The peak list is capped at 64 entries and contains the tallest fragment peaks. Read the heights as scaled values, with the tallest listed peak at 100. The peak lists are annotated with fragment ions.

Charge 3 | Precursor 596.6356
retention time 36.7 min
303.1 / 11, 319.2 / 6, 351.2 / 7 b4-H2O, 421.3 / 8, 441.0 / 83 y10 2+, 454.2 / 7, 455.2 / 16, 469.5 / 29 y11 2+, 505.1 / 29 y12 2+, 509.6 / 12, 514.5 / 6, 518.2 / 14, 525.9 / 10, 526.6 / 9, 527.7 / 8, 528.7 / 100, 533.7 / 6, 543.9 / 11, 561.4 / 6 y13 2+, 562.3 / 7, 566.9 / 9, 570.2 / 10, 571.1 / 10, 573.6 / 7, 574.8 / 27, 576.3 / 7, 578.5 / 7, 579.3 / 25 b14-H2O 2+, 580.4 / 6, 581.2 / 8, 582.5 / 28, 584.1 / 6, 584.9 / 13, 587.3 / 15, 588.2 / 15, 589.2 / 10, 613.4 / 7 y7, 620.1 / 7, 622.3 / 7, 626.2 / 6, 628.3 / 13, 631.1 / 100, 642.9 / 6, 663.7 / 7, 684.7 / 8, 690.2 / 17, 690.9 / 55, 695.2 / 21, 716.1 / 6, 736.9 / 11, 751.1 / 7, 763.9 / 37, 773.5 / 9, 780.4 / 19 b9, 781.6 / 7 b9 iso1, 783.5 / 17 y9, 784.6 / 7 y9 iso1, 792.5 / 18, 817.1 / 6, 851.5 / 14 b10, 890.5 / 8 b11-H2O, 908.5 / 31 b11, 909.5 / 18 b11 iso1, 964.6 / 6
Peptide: TGPP[+15.9949]GPSGIAGPP[+15.9949]GPP[+15.9949]GAAGK
Confidence: 30%
Competing matches: none
Precursor neutral mass: 1786.885 Da

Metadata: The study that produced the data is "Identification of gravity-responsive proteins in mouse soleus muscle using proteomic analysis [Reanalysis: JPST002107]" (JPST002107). In terms of species, the sample is from Mus musculus. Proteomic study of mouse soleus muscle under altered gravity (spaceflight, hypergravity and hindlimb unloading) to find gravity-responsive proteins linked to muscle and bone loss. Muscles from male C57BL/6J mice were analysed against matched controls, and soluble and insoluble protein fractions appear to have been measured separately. The sample: strain: C57BL/6J; material: soleus muscle; treatment: hypergravity. The sample was digested using trypsin. MS used: LTQ Orbitrap Elite. Fragment tolerance: 0.5 m/z.